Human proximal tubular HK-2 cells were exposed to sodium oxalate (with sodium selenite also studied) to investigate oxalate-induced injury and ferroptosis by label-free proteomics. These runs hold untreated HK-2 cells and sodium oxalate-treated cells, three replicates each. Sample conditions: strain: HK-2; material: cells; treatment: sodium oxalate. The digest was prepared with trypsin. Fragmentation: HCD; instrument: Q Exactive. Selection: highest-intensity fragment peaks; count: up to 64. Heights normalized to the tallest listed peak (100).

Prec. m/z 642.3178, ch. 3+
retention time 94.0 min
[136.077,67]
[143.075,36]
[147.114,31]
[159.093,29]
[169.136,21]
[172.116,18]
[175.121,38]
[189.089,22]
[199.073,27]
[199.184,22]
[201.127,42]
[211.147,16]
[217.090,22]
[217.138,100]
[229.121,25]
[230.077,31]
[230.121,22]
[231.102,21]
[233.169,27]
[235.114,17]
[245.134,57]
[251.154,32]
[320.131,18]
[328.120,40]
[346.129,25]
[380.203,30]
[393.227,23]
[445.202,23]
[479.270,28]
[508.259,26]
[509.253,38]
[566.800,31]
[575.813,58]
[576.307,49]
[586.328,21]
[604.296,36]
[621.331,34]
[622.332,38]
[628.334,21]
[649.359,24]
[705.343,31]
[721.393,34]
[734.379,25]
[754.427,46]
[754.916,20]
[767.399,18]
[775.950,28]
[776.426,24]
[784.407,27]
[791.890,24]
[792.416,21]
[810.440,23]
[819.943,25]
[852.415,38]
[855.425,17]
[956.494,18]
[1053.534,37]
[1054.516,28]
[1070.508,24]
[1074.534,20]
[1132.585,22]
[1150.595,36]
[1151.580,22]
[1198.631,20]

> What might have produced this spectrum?
DTEVVC[Carbamidomethyl]APPTAYIDFAR
Confidence: 99%

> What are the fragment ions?
136.077 [immonium Y], 575.813 [y10++], 328.120 [b3-H2O+], 175.121 [y1+], 1053.534 [y9+], 1150.595 [y10+], 621.331 [y5+], 566.800 [y10-H2O++], 784.407 [y6+], 199.073 [b2-H2O+], 508.259 [y4+], 346.129 [b3+], 1070.508 [b10+], 393.227 [y3+], 445.202 [b4+], 1132.585 [y10-H2O+], 189.089 [a2+], 956.494 [y8+], 855.425 [y7+]

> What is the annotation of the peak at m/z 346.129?
It is b3+ at m/z 346.129: the first 3 residues (DTE), charge 1+.

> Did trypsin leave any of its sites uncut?
There are none.